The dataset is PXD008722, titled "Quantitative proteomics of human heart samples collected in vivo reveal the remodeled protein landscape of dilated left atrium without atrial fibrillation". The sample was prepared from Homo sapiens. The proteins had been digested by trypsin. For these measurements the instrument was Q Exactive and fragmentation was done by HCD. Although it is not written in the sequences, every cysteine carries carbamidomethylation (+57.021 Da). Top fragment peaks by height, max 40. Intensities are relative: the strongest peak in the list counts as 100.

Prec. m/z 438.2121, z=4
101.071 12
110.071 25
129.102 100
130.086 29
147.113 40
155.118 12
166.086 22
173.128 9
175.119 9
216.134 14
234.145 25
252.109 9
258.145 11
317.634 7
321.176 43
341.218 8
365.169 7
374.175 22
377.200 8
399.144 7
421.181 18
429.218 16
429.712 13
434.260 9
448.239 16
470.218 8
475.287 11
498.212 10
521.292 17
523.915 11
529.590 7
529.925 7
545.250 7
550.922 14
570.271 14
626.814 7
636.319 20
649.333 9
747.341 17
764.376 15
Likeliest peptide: VM(+15.99)NHICSKQDSISSK
Assignment confidence: 99%
Lower-ranked matches: none found
PTMs: oxidation on M2
Molecular formula: C70H120N22O26S2
Precursor mass error: +0.4 ppm
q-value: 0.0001
Protein: Afamin (AFM, P43652)
Residues: 284-298
Organism: Homo sapiens
Stretches of unproven order: M2-H4, C6-K8
Peak annotations: {"imm Q": 101.071, "imm H": 110.071, "y1-H2O+": 129.102, "y1-NH3+": 130.086, "y1+": 147.113, "y2-H2O+": 216.134, "y2+": 234.145, "int(NH)": 252.109, "y3+": 321.176, "y7-NH3++": 374.175, "int(M(+15.99)NH)": 399.144, "y4+": 434.260, "a4+": 470.218, "b4+": 498.212, "y5+": 521.292, "y14+++": 550.922, "y10++": 570.271, "y11++": 626.814, "y6+": 636.319, "y7+": 764.376}